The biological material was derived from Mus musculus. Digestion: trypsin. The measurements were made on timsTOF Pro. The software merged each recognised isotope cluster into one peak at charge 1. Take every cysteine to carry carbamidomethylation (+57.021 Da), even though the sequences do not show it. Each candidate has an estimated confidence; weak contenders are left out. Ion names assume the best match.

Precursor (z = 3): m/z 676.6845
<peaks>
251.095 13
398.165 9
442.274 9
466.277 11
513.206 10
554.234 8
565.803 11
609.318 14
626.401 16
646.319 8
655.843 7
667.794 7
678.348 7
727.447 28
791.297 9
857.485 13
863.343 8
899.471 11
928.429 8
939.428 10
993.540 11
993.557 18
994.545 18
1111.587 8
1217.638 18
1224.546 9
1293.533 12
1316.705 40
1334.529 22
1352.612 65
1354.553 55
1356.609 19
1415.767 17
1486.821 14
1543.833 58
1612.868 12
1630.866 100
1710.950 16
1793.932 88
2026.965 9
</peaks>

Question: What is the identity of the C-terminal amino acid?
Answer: Arginine, symbol R.

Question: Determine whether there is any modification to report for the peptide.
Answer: No, none to report.

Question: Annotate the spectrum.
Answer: 1630.87 is y(16)+, 1793.93 is y(17)+, 1543.83 is y(15)+, 1316.71 is y(12)+, 727.45 is y(7)+, 1217.64 is y(11)+, 1415.77 is y(13)+, 626.40 is y(6)+, 1486.82 is y(14)+, 609.32 is y(11)++, 1612.87 is y(16)-H2O+, 565.80 is y(10)++, 993.54 is y(9)+, 442.27 is y(4)+, 398.17 is b(3)+

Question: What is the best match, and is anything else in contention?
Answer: SFYSGAVVSHHETALGLPR
Conf.: 0.99

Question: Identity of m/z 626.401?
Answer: m/z: 626.401 | Ion: y(6)+ | Description: the last 6 residues (ALGLPR), charge 1+

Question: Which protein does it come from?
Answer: Zinc finger and BTB domain-containing protein 20 (Zbtb20, Q8K0L9), residues 260 to 278.

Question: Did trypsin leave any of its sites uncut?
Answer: None.

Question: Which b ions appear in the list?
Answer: b3.